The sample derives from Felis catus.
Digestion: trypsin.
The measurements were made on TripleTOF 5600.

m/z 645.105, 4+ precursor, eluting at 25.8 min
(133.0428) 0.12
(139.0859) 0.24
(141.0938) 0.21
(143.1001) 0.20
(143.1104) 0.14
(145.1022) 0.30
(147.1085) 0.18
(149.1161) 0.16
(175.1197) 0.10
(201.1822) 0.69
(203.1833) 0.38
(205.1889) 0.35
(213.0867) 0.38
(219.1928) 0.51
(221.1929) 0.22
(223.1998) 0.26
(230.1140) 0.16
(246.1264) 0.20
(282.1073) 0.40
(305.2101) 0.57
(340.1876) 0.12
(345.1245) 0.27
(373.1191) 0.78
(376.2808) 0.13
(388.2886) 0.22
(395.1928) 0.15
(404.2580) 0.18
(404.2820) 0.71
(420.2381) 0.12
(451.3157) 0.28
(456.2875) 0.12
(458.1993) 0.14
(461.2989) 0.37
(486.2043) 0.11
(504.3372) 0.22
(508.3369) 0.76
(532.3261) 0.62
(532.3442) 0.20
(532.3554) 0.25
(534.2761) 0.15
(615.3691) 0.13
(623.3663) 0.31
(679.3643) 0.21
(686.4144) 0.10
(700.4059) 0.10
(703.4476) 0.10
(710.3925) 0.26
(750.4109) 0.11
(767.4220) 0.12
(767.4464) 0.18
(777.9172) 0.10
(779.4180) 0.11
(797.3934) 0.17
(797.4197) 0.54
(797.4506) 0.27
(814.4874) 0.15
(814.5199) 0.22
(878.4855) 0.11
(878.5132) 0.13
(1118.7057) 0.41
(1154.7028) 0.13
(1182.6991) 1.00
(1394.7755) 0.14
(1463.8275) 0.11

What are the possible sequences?
[iTRAQ8plex]-VGAM[Oxidation]AK[iTRAQ8plex]PDC[Carbamidomethyl]IISSDGK[iTRAQ8plex]
Confidence: 99%

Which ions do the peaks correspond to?
133.0428: immonium C(cam), 305.2101: intact tag, 376.2808: a1, 404.2820: b1, 451.3157: y1, 461.2989: b2, 504.3372: a3, 508.3369: y2, 532.3442: b3, 615.3691: b4-CH4SO, 623.3663: y3, 679.3643: b4, 686.4144: b5-CH4SO, 710.3925: y4, 750.4109: b5, 777.9172: b9++, 779.4180: y5-H2O, 797.4197: y5, 1118.7057: b6-CH4SO, 1182.6991: b6, 1394.7755: b8

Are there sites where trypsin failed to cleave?
None present.

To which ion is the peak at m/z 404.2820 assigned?
m/z 404.2820 is labelled b1, which refers to the first residue (V), charge 1+.

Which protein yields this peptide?
Fatty acid binding protein 5 (A0ABI7W789), residues 230 to 245; number of other genes with the same peptide: 7.